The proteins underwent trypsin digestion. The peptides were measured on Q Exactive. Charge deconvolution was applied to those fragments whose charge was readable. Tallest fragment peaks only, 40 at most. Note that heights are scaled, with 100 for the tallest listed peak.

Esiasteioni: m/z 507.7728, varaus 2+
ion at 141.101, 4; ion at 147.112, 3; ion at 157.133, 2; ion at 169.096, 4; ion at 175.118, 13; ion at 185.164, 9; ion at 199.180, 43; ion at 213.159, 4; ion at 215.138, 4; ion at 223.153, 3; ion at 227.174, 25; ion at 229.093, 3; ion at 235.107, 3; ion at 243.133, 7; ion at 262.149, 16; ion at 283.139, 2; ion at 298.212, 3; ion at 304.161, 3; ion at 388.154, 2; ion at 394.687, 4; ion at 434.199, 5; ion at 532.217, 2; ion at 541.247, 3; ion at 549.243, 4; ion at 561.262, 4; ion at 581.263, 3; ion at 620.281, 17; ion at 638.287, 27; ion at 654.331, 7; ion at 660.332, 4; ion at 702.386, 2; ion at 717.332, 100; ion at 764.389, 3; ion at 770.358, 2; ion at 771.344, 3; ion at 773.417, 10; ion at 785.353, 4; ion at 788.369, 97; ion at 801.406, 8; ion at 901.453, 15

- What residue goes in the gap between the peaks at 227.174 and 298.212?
  The spacing of 71.038 matches alanine (A), whose residue mass is 71.037.

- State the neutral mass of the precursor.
  A neutral mass of 1013.531 Da follows from (m/z − 1.00728) × 2.

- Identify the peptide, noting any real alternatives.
  IIAPANMER
Confidence: 99%
Runners-up: n/a

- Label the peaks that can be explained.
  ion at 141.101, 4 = int AP-CO; ion at 147.112, 3 = n/a; ion at 157.133, 2 = n/a; ion at 169.096, 4 = int AP; ion at 175.118, 13 = y1; ion at 185.164, 9 = n/a; ion at 199.180, 43 = a2; ion at 213.159, 4 = n/a; ion at 215.138, 4 = n/a; ion at 223.153, 3 = n/a; ion at 227.174, 25 = b2; ion at 229.093, 3 = n/a; ion at 235.107, 3 = n/a; ion at 243.133, 7 = n/a; ion at 262.149, 16 = n/a; ion at 283.139, 2 = int PAN; ion at 298.212, 3 = b3; ion at 304.161, 3 = y2; ion at 388.154, 2 = n/a; ion at 394.687, 4 = y7(2+); ion at 434.199, 5 = n/a; ion at 532.217, 2 = y4-NH3; ion at 541.247, 3 = n/a; ion at 549.243, 4 = y4; ion at 561.262, 4 = n/a; ion at 581.263, 3 = n/a; ion at 620.281, 17 = y5; ion at 638.287, 27 = n/a; ion at 654.331, 7 = n/a; ion at 660.332, 4 = n/a; ion at 702.386, 2 = n/a; ion at 717.332, 100 = y6; ion at 764.389, 3 = n/a; ion at 770.358, 2 = y7-H2O; ion at 771.344, 3 = y7-NH3; ion at 773.417, 10 = n/a; ion at 785.353, 4 = n/a; ion at 788.369, 97 = y7; ion at 801.406, 8 = n/a; ion at 901.453, 15 = y8

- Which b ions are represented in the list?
  b2 and b3.

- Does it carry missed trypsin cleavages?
  Zero.

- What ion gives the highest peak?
  The ion observed at m/z 717.332 is y6. It represents the last 6 residues (PANMER), charge 1+.